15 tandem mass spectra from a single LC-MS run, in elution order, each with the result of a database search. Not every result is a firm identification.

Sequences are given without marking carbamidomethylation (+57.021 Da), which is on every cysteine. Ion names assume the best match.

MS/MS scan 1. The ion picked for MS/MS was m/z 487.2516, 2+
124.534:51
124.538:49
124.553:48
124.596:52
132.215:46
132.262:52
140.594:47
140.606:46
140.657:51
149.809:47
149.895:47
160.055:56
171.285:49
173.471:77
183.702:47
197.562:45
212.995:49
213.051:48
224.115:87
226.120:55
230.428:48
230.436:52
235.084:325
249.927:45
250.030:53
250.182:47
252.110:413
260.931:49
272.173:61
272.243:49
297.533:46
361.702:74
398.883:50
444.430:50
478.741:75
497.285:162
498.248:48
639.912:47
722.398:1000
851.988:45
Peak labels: {"224.12": "a2+", "226.12": "internal-PQ", "235.08": "b2-NH3+", "252.11": "b2+", "272.17": "y2+", "361.70": "y6++", "478.74": "precursor-NH3++", "497.29": "y4+", "722.40": "y6+"}
Interpretation: NHPQPQPR
Est. probability: 0.35

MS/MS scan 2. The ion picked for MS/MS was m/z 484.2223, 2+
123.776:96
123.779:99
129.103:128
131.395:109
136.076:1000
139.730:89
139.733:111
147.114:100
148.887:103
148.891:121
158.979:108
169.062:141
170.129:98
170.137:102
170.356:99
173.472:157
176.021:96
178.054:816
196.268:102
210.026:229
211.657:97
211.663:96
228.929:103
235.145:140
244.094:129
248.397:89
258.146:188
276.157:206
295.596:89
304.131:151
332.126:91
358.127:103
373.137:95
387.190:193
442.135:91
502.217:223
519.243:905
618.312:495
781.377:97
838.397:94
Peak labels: {"129.10": "y1-H2O+", "136.08": "imm. Y", "147.11": "y1+", "169.06": "b2-H2O+", "244.09": "internal-NE", "258.15": "y2-H2O+", "276.16": "y2+", "332.13": "b3-H2O+", "373.14": "internal-NEE", "387.19": "y3-H2O+", "502.22": "y4-NH3+", "519.24": "y4+", "618.31": "y5+", "781.38": "y6+", "838.40": "y7+"}
Interpretation: EGYVNEEK
Est. probability: 0.99

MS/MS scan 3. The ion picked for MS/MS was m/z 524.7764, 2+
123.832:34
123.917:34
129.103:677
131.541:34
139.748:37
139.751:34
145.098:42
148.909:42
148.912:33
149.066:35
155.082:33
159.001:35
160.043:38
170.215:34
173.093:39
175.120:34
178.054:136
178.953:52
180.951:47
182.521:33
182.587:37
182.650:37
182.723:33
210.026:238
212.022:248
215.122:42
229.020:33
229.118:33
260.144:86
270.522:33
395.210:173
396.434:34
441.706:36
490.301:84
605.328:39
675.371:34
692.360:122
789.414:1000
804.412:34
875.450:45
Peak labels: {"175.12": "y1+", "260.14": "b2+", "395.21": "y7++", "490.30": "y4+", "605.33": "y5+", "692.36": "y6+", "789.41": "y7+"}
Interpretation: MKPSDTTLR
Est. probability: 0.90

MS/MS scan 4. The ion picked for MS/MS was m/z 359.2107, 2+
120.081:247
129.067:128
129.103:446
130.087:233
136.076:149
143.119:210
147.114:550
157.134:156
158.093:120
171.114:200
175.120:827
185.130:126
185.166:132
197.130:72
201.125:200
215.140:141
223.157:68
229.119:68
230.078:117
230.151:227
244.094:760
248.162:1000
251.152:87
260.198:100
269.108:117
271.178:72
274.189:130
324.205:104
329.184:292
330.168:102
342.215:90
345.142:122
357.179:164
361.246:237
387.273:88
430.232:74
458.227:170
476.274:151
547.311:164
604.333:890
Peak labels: {"129.07": "internal-GA", "129.10": "y1-H2O+", "130.09": "y1-NH3+", "143.12": "a2+", "147.11": "y1+", "171.11": "b2+", "197.13": "internal-IT-H2O", "201.13": "internal-DI-CO", "215.14": "internal-IT", "229.12": "internal-DI", "230.15": "y2-H2O+", "244.09": "internal-GAD", "248.16": "y2+", "329.18": "a4+", "330.17": "internal-DIT", "357.18": "b4+", "361.25": "y3+", "476.27": "y4+", "547.31": "y5+", "604.33": "y6+"}
Interpretation: LGADITK
Est. probability: 0.98

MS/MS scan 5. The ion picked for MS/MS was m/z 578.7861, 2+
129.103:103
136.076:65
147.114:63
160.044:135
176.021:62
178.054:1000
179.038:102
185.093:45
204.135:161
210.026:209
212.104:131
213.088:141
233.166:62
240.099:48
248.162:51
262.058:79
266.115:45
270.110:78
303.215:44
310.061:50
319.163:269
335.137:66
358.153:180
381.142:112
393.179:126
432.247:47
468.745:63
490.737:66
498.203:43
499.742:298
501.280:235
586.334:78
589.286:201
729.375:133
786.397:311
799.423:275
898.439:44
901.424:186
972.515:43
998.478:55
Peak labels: {"129.10": "y1-H2O+", "136.08": "imm. Y", "147.11": "y1+", "248.16": "y2+", "358.15": "b3+", "468.75": "y8++", "589.29": "y5+", "799.42": "y7+"}
Interpretation: YGHPLPDETK
Est. probability: 0.99

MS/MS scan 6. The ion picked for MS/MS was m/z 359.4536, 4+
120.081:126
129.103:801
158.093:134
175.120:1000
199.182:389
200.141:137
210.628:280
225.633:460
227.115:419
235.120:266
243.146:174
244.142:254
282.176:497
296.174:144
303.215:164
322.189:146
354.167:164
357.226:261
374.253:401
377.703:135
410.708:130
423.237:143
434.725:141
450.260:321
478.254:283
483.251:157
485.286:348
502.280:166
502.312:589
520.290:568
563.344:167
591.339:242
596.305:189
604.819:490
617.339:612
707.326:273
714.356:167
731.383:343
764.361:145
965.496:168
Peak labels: {"158.09": "y1-NH3+", "175.12": "y1+", "199.18": "a2+", "200.14": "internal-AK", "235.12": "internal-PH", "243.15": "y4-NH3++", "244.14": "internal-SR", "303.22": "y2+", "357.23": "y3-NH3+", "374.25": "y3+", "434.73": "y7++", "478.25": "internal-SRPH", "483.25": "y8++", "485.29": "y4-NH3+", "502.31": "y4+", "596.31": "y10-NH3++", "604.82": "y10++", "617.34": "y5+", "714.36": "y6-NH3+", "731.38": "y6+", "965.50": "y8+"}
Interpretation: ILSRPHNDQAKR
Est. probability: 0.99

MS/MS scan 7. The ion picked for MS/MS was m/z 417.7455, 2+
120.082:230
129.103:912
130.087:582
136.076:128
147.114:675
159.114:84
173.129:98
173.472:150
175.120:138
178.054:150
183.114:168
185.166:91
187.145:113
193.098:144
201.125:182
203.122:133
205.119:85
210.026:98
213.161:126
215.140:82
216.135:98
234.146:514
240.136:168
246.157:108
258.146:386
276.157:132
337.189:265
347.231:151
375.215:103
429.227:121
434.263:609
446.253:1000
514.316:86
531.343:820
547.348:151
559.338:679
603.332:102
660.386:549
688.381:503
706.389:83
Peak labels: {"120.08": "imm. F", "129.10": "y1-H2O+", "130.09": "y1-NH3+", "147.11": "y1+", "258.15": "y2-H2O+", "276.16": "y2+", "375.22": "b3+", "429.23": "b4-NH3+", "446.25": "b4+", "531.34": "a5+", "559.34": "b5+", "660.39": "a6+", "688.38": "b6+"}
Interpretation: RFAAIEK
Est. probability: 0.65

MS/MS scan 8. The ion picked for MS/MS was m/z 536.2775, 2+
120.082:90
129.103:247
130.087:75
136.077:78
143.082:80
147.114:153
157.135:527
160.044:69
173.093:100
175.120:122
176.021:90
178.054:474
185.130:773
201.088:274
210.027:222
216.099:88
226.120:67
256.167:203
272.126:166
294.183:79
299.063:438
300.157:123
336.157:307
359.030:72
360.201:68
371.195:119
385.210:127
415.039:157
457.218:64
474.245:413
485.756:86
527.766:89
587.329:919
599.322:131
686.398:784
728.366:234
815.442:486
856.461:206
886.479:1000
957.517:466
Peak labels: {"120.08": "imm. F", "129.10": "y1-H2O+", "130.09": "y1-NH3+", "147.11": "y1+", "216.10": "b2+", "294.18": "y2+", "485.76": "y8++", "527.77": "precursor-NH3++", "599.32": "y5+", "728.37": "y6+", "856.46": "y7+"}
Interpretation: TNKEFSAFK
Est. probability: 0.90
Probably mixed in: IAAEVINNAR, charge 2, m/z 535.80; its peaks: y1+ 175.12, b2+ 185.13, b3+ 256.17, y3+ 360.20, b4+ 385.21, y4+ 474.25, y5+ 587.33, y6+ 686.40, y7+ 815.44, y8+ 886.48, y9+ 957.52

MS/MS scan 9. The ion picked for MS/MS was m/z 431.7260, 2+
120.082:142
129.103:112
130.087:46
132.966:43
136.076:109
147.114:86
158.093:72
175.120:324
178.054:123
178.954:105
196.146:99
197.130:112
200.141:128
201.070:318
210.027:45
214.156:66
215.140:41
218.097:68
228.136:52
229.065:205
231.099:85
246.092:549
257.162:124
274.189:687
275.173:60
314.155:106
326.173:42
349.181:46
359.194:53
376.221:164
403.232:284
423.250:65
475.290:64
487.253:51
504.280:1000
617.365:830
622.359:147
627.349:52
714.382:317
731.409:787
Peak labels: {"158.09": "y1-NH3+", "175.12": "y1+", "197.13": "internal-TI-H2O", "215.14": "internal-TI", "218.10": "a2+", "229.07": "b2-NH3+", "246.09": "b2+", "403.23": "y3+", "617.37": "y5+", "714.38": "y6-NH3+", "731.41": "y6+"}
Interpretation: MNTIDLR
Est. probability: 0.50
Not ruled out: MNITDLR (0.15)
Two adjacent residues could be the other way round.

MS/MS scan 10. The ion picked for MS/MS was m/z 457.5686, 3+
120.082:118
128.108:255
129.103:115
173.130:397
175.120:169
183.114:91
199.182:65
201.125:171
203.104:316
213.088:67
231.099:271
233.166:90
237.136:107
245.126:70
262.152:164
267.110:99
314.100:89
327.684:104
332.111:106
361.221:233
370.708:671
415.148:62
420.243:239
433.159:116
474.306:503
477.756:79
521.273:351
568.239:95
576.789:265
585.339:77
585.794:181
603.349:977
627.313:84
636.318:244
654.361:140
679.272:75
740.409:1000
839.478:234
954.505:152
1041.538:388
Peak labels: {"173.13": "a2+", "175.12": "y1+", "183.11": "b2-H2O+", "201.13": "b2+", "203.10": "internal-TE-CO", "213.09": "internal-TE-H2O", "231.10": "internal-TE", "237.14": "internal-VH", "245.13": "y2-NH3+", "262.15": "y2+", "267.11": "internal-HE", "314.10": "internal-ESD-H2O", "332.11": "internal-ESD", "361.22": "y3+", "370.71": "y6++", "420.24": "y7++", "433.16": "internal-TESD", "474.31": "y4+", "477.76": "y8++", "521.27": "y9++", "576.79": "y10-H2O++", "585.34": "y5-H2O+", "585.79": "y10++", "603.35": "y5+", "627.31": "y11-H2O++", "636.32": "y11++", "740.41": "y6+", "839.48": "y7+", "954.51": "y8+", "1041.54": "y9+"}
Interpretation: VTESDVHEIVSR
Est. probability: 0.99

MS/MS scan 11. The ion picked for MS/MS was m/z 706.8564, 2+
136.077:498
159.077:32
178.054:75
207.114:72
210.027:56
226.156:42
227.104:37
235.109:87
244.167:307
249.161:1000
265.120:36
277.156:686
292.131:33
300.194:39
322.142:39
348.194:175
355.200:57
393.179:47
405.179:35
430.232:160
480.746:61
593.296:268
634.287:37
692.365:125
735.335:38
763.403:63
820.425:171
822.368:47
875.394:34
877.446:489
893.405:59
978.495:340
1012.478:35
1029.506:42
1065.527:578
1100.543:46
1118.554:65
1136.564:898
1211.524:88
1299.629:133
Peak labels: none
Interpretation: unassigned

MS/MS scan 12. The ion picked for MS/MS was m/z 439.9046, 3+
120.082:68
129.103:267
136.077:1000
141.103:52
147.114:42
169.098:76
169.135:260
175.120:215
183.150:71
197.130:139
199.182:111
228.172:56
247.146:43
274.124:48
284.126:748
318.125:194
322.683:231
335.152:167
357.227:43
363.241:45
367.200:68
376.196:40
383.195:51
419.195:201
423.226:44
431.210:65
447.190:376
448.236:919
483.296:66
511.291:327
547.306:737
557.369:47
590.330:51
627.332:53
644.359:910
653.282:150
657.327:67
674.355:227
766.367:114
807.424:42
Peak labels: {"136.08": "imm. Y", "141.10": "internal-PA-CO", "169.10": "internal-PA", "169.14": "internal-VP-CO", "175.12": "y1+", "197.13": "internal-VP", "228.17": "b2+", "247.15": "b5-H2O++", "274.12": "internal-IC", "284.13": "internal-PAD", "318.13": "y2-NH3+", "322.68": "y5++", "335.15": "y2+", "383.20": "internal-VPAD", "431.21": "y3-NH3+", "447.19": "internal-PADY", "448.24": "y3+", "483.30": "a5+", "511.29": "b5+", "547.31": "y4+", "627.33": "y5-NH3+", "644.36": "y5+", "657.33": "b6-NH3+", "674.36": "b6+", "807.42": "y6+"}
Interpretation: KVPADYPVICR
Est. probability: 0.99

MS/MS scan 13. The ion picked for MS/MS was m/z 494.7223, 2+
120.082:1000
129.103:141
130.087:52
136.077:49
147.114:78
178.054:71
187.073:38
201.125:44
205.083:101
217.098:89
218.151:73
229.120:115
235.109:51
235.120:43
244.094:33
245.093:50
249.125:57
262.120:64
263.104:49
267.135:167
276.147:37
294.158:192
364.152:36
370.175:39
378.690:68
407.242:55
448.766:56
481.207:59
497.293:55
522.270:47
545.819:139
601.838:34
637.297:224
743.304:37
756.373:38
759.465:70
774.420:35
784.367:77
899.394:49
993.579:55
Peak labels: none
Interpretation: no confident match

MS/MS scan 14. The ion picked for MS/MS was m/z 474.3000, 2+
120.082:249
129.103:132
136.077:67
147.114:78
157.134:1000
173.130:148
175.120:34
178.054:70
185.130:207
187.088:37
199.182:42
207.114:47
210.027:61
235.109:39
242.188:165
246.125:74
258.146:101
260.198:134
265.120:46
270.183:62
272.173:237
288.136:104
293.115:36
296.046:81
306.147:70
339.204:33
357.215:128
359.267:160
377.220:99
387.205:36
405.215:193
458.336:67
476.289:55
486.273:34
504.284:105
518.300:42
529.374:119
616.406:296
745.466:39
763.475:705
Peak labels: {"120.08": "imm. F", "129.10": "y1-H2O+", "147.11": "y1+", "157.13": "a2+", "185.13": "b2+", "207.11": "internal-FS-CO", "235.11": "internal-FS", "242.19": "y2-H2O+", "258.15": "internal-SAV", "260.20": "y2+", "270.18": "internal-AVV", "288.14": "internal-FSA-H2O", "306.15": "internal-FSA", "357.22": "internal-SAVV", "359.27": "y3+", "405.22": "internal-FSAV", "458.34": "y4+", "529.37": "y5+", "616.41": "y6+", "745.47": "y7-H2O+", "763.48": "y7+"}
Interpretation: AIFSAVVLK
Est. probability: 0.99

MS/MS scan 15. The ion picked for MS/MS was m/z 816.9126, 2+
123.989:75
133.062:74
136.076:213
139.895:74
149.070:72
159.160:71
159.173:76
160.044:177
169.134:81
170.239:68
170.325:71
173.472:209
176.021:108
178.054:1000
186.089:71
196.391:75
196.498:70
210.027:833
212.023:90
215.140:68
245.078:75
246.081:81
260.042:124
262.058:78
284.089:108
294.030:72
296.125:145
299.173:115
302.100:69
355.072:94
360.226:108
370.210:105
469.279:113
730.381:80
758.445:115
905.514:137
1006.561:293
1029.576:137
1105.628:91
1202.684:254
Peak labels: {"284.09": "b3-H2O+", "302.10": "b3+", "360.23": "y4+", "758.45": "y8+", "905.51": "y9+", "1006.56": "y10+", "1105.63": "y11+", "1202.68": "y12+"}
Interpretation: EGDEPVTFVDAIVGGK
Est. probability: 0.90

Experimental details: The sample analysed here came from Candidatus Kuenenia stuttgartensis. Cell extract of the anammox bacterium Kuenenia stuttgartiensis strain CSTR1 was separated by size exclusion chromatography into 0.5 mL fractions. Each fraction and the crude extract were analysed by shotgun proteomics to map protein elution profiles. The proteins had been digested by trypsin. Fragment spectra were generated by HCD and measured on Orbitrap Fusion.